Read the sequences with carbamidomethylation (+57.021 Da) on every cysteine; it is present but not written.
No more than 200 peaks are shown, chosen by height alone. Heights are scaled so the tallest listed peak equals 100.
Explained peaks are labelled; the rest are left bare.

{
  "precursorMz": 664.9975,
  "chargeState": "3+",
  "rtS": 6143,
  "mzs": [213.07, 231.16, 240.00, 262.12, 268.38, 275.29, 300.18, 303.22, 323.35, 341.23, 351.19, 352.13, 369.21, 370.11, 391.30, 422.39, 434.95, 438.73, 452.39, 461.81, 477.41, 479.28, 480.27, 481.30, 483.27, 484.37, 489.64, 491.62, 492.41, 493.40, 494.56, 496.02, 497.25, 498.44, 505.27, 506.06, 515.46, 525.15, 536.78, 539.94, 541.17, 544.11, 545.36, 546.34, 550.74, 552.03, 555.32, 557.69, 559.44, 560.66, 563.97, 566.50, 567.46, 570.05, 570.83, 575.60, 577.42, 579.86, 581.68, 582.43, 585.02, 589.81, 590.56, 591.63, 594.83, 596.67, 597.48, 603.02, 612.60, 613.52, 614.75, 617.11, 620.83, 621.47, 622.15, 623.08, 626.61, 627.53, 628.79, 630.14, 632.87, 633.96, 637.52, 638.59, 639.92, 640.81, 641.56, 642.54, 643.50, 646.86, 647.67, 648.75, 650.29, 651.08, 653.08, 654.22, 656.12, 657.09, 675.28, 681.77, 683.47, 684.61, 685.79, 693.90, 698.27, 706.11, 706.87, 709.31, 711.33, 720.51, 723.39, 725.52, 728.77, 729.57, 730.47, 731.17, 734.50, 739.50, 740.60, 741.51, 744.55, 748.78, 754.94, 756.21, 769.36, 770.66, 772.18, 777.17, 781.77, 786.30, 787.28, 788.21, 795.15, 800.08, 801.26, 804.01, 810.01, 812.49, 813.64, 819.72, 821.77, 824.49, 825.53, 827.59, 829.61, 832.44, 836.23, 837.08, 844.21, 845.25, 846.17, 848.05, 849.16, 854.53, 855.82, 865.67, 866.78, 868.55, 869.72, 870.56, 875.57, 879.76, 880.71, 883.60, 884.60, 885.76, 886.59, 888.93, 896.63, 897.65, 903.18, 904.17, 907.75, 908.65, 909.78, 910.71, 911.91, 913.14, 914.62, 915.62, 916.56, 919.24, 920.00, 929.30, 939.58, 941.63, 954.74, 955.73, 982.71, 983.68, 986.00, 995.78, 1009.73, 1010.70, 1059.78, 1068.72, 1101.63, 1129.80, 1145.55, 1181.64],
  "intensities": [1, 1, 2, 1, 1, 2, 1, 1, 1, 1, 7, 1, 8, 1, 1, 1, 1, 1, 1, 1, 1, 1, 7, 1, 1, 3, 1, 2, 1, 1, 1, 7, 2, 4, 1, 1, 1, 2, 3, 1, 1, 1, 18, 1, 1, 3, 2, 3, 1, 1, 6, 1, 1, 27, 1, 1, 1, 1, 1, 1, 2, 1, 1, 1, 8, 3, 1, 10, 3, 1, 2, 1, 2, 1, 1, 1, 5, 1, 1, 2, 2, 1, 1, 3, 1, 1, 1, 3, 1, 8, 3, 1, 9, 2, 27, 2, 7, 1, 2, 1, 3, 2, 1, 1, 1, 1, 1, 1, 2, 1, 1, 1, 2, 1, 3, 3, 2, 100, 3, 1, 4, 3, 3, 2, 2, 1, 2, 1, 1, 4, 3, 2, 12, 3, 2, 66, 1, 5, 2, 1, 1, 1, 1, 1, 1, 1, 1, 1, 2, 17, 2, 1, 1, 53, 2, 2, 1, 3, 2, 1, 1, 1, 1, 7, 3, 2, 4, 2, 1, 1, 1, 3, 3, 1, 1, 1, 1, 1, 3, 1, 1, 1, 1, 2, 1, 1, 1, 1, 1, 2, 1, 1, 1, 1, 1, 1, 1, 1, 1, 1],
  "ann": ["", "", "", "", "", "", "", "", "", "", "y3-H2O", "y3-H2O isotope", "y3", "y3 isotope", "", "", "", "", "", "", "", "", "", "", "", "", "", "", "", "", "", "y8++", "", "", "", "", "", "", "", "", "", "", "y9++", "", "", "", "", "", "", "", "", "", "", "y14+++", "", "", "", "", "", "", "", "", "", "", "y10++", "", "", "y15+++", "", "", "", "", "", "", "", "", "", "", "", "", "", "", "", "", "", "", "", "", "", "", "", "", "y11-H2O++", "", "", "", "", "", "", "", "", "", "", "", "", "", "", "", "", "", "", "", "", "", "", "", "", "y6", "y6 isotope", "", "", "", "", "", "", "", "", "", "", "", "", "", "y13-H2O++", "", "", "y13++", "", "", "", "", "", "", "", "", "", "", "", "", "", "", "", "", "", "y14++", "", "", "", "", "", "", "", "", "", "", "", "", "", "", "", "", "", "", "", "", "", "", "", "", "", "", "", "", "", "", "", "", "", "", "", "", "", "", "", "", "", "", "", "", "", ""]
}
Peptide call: EGVTECEVVNHIEQTIK(+8) - firm, 99%
Molecular formula: C77[13C]6H137N21[15N]2O31S
Calculated mass: 1991.9714 Da
Matched intensity: 49%
Bond coverage: 8 of 16
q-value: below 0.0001
From protein: Proline dipeptidase homolog (NWMN_1602, A0A0H3K8Z3)
Taxon: Staphylococcus aureus
Precursor neutral mass: 1991.971 Da

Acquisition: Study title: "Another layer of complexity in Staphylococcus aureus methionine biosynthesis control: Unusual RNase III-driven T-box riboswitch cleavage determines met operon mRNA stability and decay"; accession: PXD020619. The sample was prepared from Staphylococcus aureus subsp. aureus str. Newman. The sample was digested using trypsin. Fragmentation was carried out by CID. Fragments were measured at unit resolution, so match them within 0.5 m/z.